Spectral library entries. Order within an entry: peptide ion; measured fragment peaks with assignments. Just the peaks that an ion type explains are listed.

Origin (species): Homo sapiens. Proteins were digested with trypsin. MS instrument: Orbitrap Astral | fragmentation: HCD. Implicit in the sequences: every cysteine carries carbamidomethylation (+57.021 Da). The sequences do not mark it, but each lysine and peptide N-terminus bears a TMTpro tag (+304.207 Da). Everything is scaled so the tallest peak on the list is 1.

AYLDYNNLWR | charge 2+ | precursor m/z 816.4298
136.075 : 0.435 = imm(Y), 159.092 : 1.000 = imm(W), 175.119 : 0.941 = y1, 305.215 : 0.846 = intact tag, 344.170 : 0.416 = y2-17, 361.197 : 0.641 = y2, 376.252 : 0.327 = b1, 392.180 : 0.479 = int YLD,
652.396 : 0.502 = b3, 767.424 : 0.472 = b4, 865.432 : 0.905 = y6, 1158.569 : 0.254 = b7, 1159.581 : 0.303 = b7 isotope, 1457.714 : 0.351 = b9
ID confidence: 99%

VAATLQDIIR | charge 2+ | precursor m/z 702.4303
175.119 : 0.726 = y1, 288.202 : 0.130 = y2, 305.213 : 0.204 = intact tag, 376.286 : 0.140 = a1, 401.287 : 1.000 = y3, 404.286 : 0.452 = b1, 475.322 : 0.174 = b2, 546.356 : 0.304 = b3,
647.409 : 0.111 = b4, 929.542 : 0.304 = y8, 1000.579 : 0.394 = y9, 1003.573 : 0.485 = b7, 1116.660 : 0.181 = b8
ID confidence: 99%

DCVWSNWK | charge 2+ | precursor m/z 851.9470
305.214 : 0.339 = intact tag, 370.152 : 0.137 = int WSN-18, 388.161 : 0.090 = int WSN, 420.239 : 0.512 = b1, 451.320 : 0.963 = y1, 552.276 : 0.360 = a2, 580.273 : 0.877 = b2, 637.400 : 0.366 = y2,
651.346 : 0.627 = a3, 679.343 : 1.000 = b3, 751.438 : 0.372 = y3, 820.470 : 0.103 = y4-18, 837.421 : 0.187 = a4, 838.472 : 0.828 = y4, 865.416 : 0.614 = b4, 934.444 : 0.160 = b5-18,
952.448 : 0.367 = b5, 1024.556 : 0.427 = y5, 1038.505 : 0.214 = a6, 1066.492 : 0.528 = b6, 1224.571 : 0.119 = a7, 1252.590 : 0.159 = b7, 1283.649 : 0.216 = y7
ID confidence: 99%

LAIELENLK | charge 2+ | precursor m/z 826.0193
305.214 : 0.261 = intact tag, 390.303 : 0.210 = a1, 418.300 : 0.886 = b1, 451.321 : 1.000 = y1, 489.334 : 0.838 = b2, 602.417 : 0.201 = b3, 731.468 : 0.433 = b4, 844.544 : 0.235 = b5,
973.589 : 0.348 = b6
ID confidence: 99%

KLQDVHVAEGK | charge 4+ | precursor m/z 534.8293
110.071 : 0.519 = imm(H), 209.139 : 0.095 = int VH-28, 237.134 : 0.059 = int VH, 305.216 : 0.075 = intact tag, 310.191 : 0.042 = y3-18^2, 319.194 : 0.044 = y3^2, 336.202 : 0.042 = int VHV, 369.259 : 0.039 = b1^2,
425.803 : 0.136 = b2^2, 443.946 : 0.166 = b6^3, 451.318 : 0.050 = y1, 472.775 : 0.060 = y6^2, 508.340 : 0.128 = y2, 543.654 : 0.061 = b9^3, 547.346 : 1.000 = b4^2, 587.873 : 0.040 = b5-18^2,
596.879 : 0.738 = b5^2, 637.382 : 0.143 = y3, 665.413 : 0.106 = b6^2, 708.419 : 0.295 = y4, 807.484 : 0.054 = y5
ID confidence: 99%